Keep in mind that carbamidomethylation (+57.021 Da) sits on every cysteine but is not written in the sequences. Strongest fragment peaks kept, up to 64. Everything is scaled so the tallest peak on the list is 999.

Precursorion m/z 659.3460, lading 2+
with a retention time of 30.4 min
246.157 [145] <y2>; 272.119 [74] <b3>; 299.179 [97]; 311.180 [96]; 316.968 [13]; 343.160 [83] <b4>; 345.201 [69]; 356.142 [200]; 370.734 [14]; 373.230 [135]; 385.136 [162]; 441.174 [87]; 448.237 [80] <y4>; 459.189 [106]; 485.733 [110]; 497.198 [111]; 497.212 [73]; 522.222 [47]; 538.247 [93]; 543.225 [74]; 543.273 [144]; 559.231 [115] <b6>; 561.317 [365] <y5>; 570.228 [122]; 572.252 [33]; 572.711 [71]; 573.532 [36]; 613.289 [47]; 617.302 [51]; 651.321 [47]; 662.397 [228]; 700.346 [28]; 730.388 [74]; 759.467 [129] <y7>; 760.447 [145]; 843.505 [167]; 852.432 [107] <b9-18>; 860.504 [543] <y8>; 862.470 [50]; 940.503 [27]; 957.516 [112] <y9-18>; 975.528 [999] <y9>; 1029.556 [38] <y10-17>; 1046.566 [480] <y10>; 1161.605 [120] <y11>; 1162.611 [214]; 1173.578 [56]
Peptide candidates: {"GVDADTVVLMAAR": 0.99}
PTMs: none; Elemental formula: C55H96N16O19S; Theoretical neutral mass: 1316.6758 Da; Error: +1.2 ppm; Bonds covered: 8 of 12; Observed mass: 1316.677 Da; Residues the ladder does not order: G1-V2, M10-A11, A12-R13

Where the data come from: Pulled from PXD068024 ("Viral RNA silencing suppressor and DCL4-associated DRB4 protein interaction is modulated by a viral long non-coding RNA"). In terms of species, the sample is from Nicotiana benthamiana. Experimental condition: material: leaf; treatment: TurboID-EYFP-p14 (bait); extract: streptavidin enrichment of biotinylated proteins; dose: 200 µM biotin; time: 40 h post-infiltration plus 6 h biotin; method: timsTOF Pro 2, DDA. The sample was digested using trypsin.